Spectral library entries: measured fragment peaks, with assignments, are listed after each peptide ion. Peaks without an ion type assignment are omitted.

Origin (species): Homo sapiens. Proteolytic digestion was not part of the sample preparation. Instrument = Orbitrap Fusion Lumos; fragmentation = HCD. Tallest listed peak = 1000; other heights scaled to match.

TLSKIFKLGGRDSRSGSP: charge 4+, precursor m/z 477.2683
112.087,16 immonium R-NH3
116.071,67 y(1)
120.081,136 immonium F
143.118,58 int LG-CO
171.113,21 int LG
173.129,16 int LS-CO
187.144,957 a(2)
197.129,50 b(2)-H2O
198.124,37 int SK-H2O
201.124,17 int LS
215.139,115 b(2)
216.134,222 int SK
276.171,28 int FK
311.208,54 b(8)^3
329.218,110 int LSK
389.255,17 int KIF
442.303,20 int LSKI
452.006,32 y(17)^4
452.258,23 y(17)^4 M+1
455.240,21 y(13)^3
457.296,17 b(8)-H2O^2
472.766,90 precursor-H2O^4
473.016,93 precursor-NH3^4
488.234,277 y(10)^2
492.935,51 y(14)^3
525.340,18 b(5)-H2O
535.634,132 y(15)^3
543.352,23 b(5)
544.776,487 y(11)^2
564.645,1000 y(16)^3
590.289,62 y(6)
602.339,263 y(17)^3
608.823,249 y(12)^2
673.354,16 y(13)-H2O^2
673.849,32 y(13)-NH3^2
682.358,678 y(13)^2
729.895,23 y(14)-H2O^2
730.390,45 y(14)-NH3^2
738.900,772 y(14)^2
802.948,36 y(15)^2
846.466,35 y(16)^2
958.437,15 y(10)-NH3
Estimated probability: 0.99

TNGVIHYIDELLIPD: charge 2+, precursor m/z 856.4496
110.071,25 immonium H
136.076,62 immonium Y
213.087,10 y(2)-H2O
231.097,1000 y(2)
245.077,18 int DE
344.180,48 y(3)
529.240,17 int HYID
562.770,21 b(10)-H2O^2
571.777,42 b(10)^2
614.320,37 y(10)^2
619.313,17 b(11)-H2O^2
622.330,68 b(6)
628.321,21 b(11)^2
757.401,24 a(7)
785.394,133 b(7)
898.479,94 b(8)
1013.503,67 b(9)
1114.554,21 a(10)
1124.538,15 b(10)-H2O
1125.520,17 b(10)-NH3
1142.547,269 b(10)
1227.636,44 y(10)
1237.623,22 b(11)-H2O
1255.633,391 b(11)
1340.726,31 a(12)
1351.694,20 b(12)-NH3
1368.715,334 b(12)
1453.805,27 a(13)
1464.776,19 b(13)-NH3
1481.801,123 b(13)
Estimated probability: 0.99

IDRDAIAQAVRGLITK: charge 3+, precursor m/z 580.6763
129.102,1000 y(1)-H2O
130.086,240 y(1)-NH3
147.113,384 y(1)
201.123,67 a(2)
230.150,120 y(2)-H2O
248.160,363 y(2)
442.236,42 b(8)^2
500.249,58 b(4)
504.639,222 y(14)^3
571.283,94 b(5)
574.674,133 precursor-H2O^3
575.007,312 precursor-NH3^3
605.339,49 b(11)^2
620.890,37 y(12)^2
625.334,37 b(12)-NH3^2
625.839,40 b(12)-NH3^2 M+1
633.851,73 b(12)^2
670.422,36 y(6)-NH3
678.400,44 y(13)^2
684.368,114 b(6)
690.393,409 b(13)^2
746.934,951 b(14)^2
755.400,105 b(7)
788.456,214 b(15)-H2O^2
797.458,755 b(15)^2
805.457,43 y(15)-NH3^2
857.557,74 y(8)
985.618,38 y(9)
Estimated probability: 0.99